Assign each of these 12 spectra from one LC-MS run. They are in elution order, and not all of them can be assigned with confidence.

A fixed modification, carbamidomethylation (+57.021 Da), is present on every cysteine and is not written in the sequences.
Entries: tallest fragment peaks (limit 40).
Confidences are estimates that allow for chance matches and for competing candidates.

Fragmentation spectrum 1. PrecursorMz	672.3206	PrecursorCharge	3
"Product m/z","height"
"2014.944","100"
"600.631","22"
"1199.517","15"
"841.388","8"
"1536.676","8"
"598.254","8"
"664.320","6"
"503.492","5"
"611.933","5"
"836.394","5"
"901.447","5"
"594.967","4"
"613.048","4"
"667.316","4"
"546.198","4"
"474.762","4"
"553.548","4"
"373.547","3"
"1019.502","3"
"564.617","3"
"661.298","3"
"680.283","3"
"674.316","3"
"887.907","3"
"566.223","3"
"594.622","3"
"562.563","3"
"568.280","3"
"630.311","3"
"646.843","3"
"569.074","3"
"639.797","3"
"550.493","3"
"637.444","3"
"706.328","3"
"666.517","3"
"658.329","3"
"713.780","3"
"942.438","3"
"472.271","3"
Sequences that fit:
1. SEKLETKPCTGTCYNVK, 0.90
Share of listed intensity explained: 12%; Precursor neutral mass: 2013.940 Da; Order not shown by the fragments: S1-T6, P8-C9, G11-K17
Peak labels:
841.388	y7
942.438	y8
1199.517	y10
664.320	y11++
706.328	y12-NH3++

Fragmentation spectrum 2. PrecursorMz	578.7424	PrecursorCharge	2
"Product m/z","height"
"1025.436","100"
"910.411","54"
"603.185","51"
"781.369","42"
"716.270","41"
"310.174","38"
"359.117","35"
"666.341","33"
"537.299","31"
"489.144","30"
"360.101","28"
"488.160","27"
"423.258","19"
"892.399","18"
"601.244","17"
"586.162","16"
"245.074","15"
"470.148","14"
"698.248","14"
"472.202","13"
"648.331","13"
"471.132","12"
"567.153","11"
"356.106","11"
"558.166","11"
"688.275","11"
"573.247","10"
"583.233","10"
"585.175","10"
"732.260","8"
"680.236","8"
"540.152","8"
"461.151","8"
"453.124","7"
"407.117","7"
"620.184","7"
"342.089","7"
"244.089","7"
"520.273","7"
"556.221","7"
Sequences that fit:
1. MDEDENIYK, 0.99
Share of listed intensity explained: 63%; Precursor neutral mass: 1155.470 Da; Order not shown by the fragments: Y8-K9
Peak labels:
310.174	y2
423.258	y3
537.299	y4
666.341	y5
781.369	y6
910.411	y7
1025.436	y8
620.184	b5
520.273	y4-NH3
648.331	y5-H2O
892.399	y7-H2O
245.074	int DE
342.089	int DED-H2O
359.117	int DEN
360.101	int DED
472.202	int DENI
488.160	int EDEN
489.144	int DEDE

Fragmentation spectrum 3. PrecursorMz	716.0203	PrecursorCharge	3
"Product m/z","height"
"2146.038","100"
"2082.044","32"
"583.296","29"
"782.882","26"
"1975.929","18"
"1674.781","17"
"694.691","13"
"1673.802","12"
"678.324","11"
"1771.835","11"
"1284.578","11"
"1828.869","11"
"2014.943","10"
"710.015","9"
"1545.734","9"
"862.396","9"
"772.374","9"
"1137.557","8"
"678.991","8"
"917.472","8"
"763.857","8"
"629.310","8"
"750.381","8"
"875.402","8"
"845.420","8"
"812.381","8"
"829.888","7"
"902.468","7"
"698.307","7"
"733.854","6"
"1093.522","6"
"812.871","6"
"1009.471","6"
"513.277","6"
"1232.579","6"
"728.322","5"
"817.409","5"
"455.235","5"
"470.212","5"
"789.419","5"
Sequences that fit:
1. IGFHQPHVHTM[Oxidation]LENNIDK, 0.99
Share of listed intensity explained: 66%; Precursor neutral mass: 2145.039 Da; Order not shown by the fragments: V8-H9, T10-M11, L12-E13, I16-K18
Peak labels:
845.420	y7
1093.522	y9
733.854	y12++
1828.869	y15
1975.929	y16
678.324	y17+++
455.235	b4
583.296	b5
817.409	b7
772.374	b13++
1771.835	b15
1545.734	y13-H2O
1673.802	y14-H2O
1674.781	y14-NH3
2014.943	y17-H2O
1137.557	b10-NH3
1284.578	b11-NH3
763.857	b13-NH3++
694.691	prec-CH4SO+++
710.015	prec-H2O+++
2146.038	prec
470.212	int GFHQ

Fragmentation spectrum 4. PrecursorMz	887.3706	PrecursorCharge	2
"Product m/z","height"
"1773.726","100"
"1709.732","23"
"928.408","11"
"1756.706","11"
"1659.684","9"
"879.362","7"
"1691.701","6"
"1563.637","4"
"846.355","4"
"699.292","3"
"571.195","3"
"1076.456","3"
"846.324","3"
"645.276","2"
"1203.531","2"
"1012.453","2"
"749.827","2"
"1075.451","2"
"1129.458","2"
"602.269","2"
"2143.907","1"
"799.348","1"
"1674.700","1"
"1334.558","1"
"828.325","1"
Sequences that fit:
1. NPDEDKM[Oxidation]PWCFYR, 0.90
Share of listed intensity explained: 68%; Precursor neutral mass: 1772.727 Da; Order not shown by the fragments: P2-D5, P8-W9, C10-R13
Peak labels:
645.276	y4
928.408	y6
1075.451	y7
1203.531	y8
602.269	y8++
1659.684	y12
571.195	b5
699.292	b6
846.324	b7
1129.458	b9
828.325	b7-H2O
1773.726	prec

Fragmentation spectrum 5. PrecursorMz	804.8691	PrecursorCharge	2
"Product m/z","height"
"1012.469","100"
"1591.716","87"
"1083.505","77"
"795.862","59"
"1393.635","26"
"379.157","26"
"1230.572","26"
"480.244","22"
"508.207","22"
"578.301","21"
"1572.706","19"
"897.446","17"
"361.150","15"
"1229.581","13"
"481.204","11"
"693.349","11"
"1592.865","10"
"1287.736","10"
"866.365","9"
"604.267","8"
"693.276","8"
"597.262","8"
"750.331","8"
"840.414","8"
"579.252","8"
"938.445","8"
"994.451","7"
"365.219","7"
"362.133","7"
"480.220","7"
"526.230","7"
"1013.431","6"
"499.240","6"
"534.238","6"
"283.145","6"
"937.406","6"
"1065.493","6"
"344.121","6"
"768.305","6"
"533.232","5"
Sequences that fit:
1. QSYFADGFNVDFAK, 0.99
Share of listed intensity explained: 63%; Precursor neutral mass: 1607.724 Da; Order not shown by the fragments: Q1-S2, N9-V10, F12-K14
Peak labels:
365.219	y3
480.244	y4
693.349	y6
840.414	y7
897.446	y8
1012.469	y9
1083.505	y10
1230.572	y11
1393.635	y12
379.157	b3
526.230	b4
597.262	b5
994.451	y9-H2O
1065.493	y10-H2O
361.150	b3-H2O
362.133	b3-NH3
508.207	b4-H2O
579.252	b5-H2O
795.862	prec-H2O++

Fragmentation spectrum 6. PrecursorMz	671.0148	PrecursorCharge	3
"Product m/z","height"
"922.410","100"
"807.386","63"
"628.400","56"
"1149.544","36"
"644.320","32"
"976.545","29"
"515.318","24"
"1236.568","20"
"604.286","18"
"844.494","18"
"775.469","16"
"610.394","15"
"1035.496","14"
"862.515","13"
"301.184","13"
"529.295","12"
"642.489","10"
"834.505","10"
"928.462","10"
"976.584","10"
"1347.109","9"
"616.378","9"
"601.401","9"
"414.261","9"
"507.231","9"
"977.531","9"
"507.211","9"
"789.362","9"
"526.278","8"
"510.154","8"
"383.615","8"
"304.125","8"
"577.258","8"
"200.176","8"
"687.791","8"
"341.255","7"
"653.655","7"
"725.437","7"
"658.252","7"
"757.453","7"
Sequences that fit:
1. KVISSIFSNLDYDDIGPK, 0.99
Share of listed intensity explained: 69%; Precursor neutral mass: 2010.023 Da; Order not shown by the fragments: K1-I3, D14-I15, G16-K18
Peak labels:
301.184	y3
529.295	y5
644.320	y6
807.386	y7
922.410	y8
1035.496	y9
1149.544	y10
1236.568	y11
341.255	b3
515.318	b5
628.400	b6
775.469	b7
976.545	b9
610.394	b6-H2O
757.453	b7-H2O
844.494	b8-H2O
200.176	a2

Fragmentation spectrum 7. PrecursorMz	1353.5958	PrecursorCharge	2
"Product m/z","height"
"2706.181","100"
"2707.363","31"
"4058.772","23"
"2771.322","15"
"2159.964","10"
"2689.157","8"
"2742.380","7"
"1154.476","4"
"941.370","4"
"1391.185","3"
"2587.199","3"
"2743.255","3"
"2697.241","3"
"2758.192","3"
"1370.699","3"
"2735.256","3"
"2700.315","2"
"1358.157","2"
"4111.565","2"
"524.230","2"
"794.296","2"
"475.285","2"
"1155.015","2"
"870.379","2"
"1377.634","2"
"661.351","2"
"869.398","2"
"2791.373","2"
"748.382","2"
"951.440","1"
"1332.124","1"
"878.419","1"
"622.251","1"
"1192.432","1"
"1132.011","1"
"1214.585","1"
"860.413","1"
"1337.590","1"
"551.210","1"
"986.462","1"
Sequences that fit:
1. ENTVTNDLVLDGFEDEDYIDFDK, 0.60
Precursor neutral mass: 2705.177 Da
Peak labels:
524.230	y4
1132.011	y19++
986.462	b9
1214.585	b11
869.398	b8-H2O
870.379	b8-NH3
2706.181	prec

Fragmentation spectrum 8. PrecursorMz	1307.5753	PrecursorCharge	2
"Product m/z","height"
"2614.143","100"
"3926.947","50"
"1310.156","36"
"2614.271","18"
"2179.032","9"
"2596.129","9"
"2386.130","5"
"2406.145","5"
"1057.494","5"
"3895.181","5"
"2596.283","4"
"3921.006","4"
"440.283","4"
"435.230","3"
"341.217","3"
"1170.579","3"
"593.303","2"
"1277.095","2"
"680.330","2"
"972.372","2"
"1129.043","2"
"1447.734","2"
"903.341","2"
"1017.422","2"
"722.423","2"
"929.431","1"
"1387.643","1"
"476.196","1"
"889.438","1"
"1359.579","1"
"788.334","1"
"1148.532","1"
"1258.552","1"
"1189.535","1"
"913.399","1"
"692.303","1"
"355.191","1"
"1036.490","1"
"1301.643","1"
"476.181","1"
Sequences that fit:
1. DGM[Oxidation]GVFYDAGLLFESNMASGTPYR, 0.90
Share of listed intensity explained: 37%; Precursor neutral mass: 2613.136 Da; Order not shown by the fragments: D1-V5, F6-A9, G10-L12, F13-A18, G20-T21, P22-R24
Peak labels:
435.230	y3
593.303	y5
680.330	y6
1359.579	y12
476.181	b5
972.372	b9
2614.143	prec

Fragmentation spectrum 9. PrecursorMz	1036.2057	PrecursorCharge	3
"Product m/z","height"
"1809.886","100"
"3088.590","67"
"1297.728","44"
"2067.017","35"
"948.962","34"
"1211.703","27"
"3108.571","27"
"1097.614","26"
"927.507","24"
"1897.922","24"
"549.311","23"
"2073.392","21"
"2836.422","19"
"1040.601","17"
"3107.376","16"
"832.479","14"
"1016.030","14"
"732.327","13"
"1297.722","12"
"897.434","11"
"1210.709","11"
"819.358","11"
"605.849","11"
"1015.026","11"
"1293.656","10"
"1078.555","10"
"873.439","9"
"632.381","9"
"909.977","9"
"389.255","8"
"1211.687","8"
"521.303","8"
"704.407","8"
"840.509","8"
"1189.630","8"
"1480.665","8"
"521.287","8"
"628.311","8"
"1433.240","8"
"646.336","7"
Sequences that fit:
1. LPGTATTATLIGLSPGSNYNVM[Oxidation]VEALMGALK, 0.85
Share of listed intensity explained: 43%; Precursor neutral mass: 3105.595 Da; Order not shown by the fragments: L1-L10, P15-Y19, N20-V21, M22-A25, L26-K31
Peak labels:
632.381	y6
1078.555	y10
646.336	y12++
1809.886	y17
948.962	y18++
2067.017	y20
927.507	b10
1040.601	b11
1097.614	b12
1210.709	b13
1297.728	b14

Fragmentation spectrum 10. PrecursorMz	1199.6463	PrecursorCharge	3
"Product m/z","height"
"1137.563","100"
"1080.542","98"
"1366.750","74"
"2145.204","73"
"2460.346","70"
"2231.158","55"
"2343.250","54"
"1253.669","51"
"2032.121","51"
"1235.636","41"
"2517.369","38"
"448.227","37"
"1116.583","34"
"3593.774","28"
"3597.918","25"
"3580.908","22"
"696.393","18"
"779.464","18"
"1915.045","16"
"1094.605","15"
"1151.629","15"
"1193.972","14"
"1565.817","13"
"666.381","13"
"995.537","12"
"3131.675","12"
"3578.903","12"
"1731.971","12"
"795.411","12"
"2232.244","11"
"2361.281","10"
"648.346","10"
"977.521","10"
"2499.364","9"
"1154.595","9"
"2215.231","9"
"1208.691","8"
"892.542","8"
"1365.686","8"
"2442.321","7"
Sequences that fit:
1. TPSTPLVGTQATVIPAPTSLVISEVGPSTFTVSWR, 0.85
Share of listed intensity explained: 73%; Precursor neutral mass: 3595.917 Da; Order not shown by the fragments: T1-V7, G8-T12, P15-V21, P27-T29, T31-V32, S33-R35
Peak labels:
448.227	y3
648.346	y5
795.411	y6
1080.542	y9
1137.563	y10
2231.158	y21
696.393	b7
1154.595	b12
1253.669	b13
1366.750	b14
2032.121	b21
2145.204	b22
2232.244	b23
2361.281	b24
2460.346	b25
2517.369	b26
1915.045	b20-H2O
2343.250	b24-H2O
2442.321	b25-H2O
2499.364	b26-H2O
3131.675	b32-H2O
1193.972	prec-NH3+++

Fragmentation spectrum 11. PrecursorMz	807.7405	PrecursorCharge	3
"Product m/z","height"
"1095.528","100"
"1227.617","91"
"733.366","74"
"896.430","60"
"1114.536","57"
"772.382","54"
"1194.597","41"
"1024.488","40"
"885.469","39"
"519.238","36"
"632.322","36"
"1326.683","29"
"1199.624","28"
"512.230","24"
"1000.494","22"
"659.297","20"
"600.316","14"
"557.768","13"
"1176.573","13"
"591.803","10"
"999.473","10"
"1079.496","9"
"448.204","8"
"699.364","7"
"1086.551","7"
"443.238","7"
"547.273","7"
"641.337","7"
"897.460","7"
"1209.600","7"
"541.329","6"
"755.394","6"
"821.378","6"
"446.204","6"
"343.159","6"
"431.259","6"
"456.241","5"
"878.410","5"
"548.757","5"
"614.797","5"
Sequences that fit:
1. DPEGLFLLDNIVAQYTIAEDGK, 0.99
Share of listed intensity explained: 86%; Precursor neutral mass: 2420.200 Da; Order not shown by the fragments: D1-L5, E19-K22
Peak labels:
448.204	y4
519.238	y5
632.322	y6
733.366	y7
896.430	y8
1024.488	y9
1095.528	y10
1194.597	y11
512.230	b5
659.297	b6
772.382	b7
885.469	b8
1000.494	b9
1114.536	b10
1227.617	b11
1326.683	b12
878.410	y8-H2O
1176.573	y11-H2O
1209.600	b11-H2O
1199.624	a11
343.159	int LDN
431.259	int GLFL
456.241	int LLDN

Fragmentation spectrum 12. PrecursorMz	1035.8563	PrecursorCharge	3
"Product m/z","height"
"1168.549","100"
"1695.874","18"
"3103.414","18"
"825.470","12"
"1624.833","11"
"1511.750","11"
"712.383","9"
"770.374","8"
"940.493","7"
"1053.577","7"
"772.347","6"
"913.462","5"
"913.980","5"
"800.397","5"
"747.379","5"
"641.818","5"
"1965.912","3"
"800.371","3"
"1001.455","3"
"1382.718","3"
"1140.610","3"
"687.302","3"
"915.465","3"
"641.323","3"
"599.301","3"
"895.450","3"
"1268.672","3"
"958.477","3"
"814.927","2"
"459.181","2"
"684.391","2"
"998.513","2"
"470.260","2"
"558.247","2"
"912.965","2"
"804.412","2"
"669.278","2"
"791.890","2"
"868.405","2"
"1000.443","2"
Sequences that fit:
1. GLGELELLDLSQNELAEIPDSVFEM[Oxidation]LSK, 0.99
Share of listed intensity explained: 70%; Precursor neutral mass: 3104.547 Da; Order not shown by the fragments: G1-L5, P19-V22, F23-K28
Peak labels:
770.374	y6
1168.549	y10
641.323	y11++
470.260	b5
599.301	b6
712.383	b7
825.470	b8
940.493	b9
1053.577	b10
1140.610	b11
1268.672	b12
1382.718	b13
1511.750	b14
1624.833	b15
1695.874	b16
684.391	a7
459.181	int SQNE

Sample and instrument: The proteins were cleaved with trypsin. For these measurements the instrument was timsTOF Pro.